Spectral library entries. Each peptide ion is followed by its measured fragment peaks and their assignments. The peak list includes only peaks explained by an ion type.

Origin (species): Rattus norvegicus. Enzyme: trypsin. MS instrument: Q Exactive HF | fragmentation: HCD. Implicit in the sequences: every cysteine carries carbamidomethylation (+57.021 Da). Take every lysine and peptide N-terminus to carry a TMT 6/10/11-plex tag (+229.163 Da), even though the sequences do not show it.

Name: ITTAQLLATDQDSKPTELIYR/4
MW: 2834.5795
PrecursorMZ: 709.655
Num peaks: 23
101.071 17 immonium Q
102.056 5 immonium E
136.076 15 immonium Y
175.120 16 y(1)
230.171 30 whole tag
343.254 6 b(1)
527.339 11 b(3)-H2O
545.352 16 b(3)
616.390 33 b(4)
668.401 29 y(9)++
725.909 15 y(10)++
744.447 100 b(5)
781.427 9 y(11)-NH3++
789.939 19 y(11)++
847.465 18 y(12)++
857.530 45 b(6)
891.495 29 y(7)
897.979 36 y(13)++
924.488 18 y(14)-H2O++
933.496 55 y(14)++
970.610 6 b(7)
981.022 8 y(15)-H2O++
990.040 23 y(15)++
Probability correct: 0.99

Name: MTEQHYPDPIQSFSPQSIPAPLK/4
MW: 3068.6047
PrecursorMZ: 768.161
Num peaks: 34
110.072 5 immonium H
120.081 8 immonium F
141.102 9 internal PA-CO
169.097 11 internal PA
226.119 12 internal PQ
230.170 13 whole tag
293.710 37 y(3)++
295.140 36 internal SPQ-H2O
313.151 11 internal SPQ
339.203 4 internal PIQ
376.276 33 y(1)
377.755 12 y(5)++
428.716 7 b(5)++
489.361 14 y(2)
510.244 9 b(6)++
586.413 61 y(3)
616.280 9 b(8)++
657.452 8 y(4)
664.815 5 b(9)++
719.363 6 b(4)
721.355 15 b(10)++
754.504 100 y(5)
785.382 16 b(11)++
819.894 13 b(12)-H2O++
828.899 9 b(12)++
856.420 13 b(5)
893.425 9 b(13)-H2O++
902.430 5 b(13)++
936.945 20 b(14)-H2O++
945.951 24 b(14)++
1019.484 19 b(6)
1093.015 8 b(17)-H2O++
1093.513 13 b(17)-NH3++
1231.565 11 b(8)
Probability correct: 0.99